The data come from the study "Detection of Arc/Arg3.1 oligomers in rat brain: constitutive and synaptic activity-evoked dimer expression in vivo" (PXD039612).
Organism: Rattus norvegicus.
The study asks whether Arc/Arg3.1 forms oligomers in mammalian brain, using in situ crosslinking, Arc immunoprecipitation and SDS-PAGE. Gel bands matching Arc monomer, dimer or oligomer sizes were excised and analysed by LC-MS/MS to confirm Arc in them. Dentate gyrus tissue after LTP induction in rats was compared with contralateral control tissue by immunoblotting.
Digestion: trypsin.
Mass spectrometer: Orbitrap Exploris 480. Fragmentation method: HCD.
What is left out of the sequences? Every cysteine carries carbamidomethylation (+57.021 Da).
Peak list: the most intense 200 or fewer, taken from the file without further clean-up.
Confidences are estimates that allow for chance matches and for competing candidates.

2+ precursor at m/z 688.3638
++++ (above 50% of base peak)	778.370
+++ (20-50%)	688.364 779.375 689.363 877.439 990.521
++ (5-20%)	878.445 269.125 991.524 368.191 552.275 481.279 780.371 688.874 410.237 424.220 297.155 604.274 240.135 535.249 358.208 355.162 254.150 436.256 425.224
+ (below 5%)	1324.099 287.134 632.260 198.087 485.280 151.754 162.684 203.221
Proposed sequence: GAASVLVPEQGGYK
Assignment confidence: probable
Also possible: nothing close
Formula: C61H98N16O20
Monoisotopic mass: 1374.7143 Da
Mass error: -0.9 ppm
Intensity explained: 72%
Bonds covered: 6 of 13
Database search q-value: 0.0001
From protein: TNF receptor-associated factor (Traf3, A0A0G2K7X2)
Location: 69-82
Species: Rattus norvegicus
Measured neutral mass: 1374.713 Da
Marked peaks:
b4-H2O	269.125
b4	287.134
internal-PEQ	355.162
b5-H2O	368.191
y4	424.220
b6-H2O	481.279
y5-NH3	535.249
y5	552.275
parent++	688.364
y7	778.370
y7 13C	779.375
y8	877.439
y8 13C	878.445
y9	990.521
y9 13C	991.524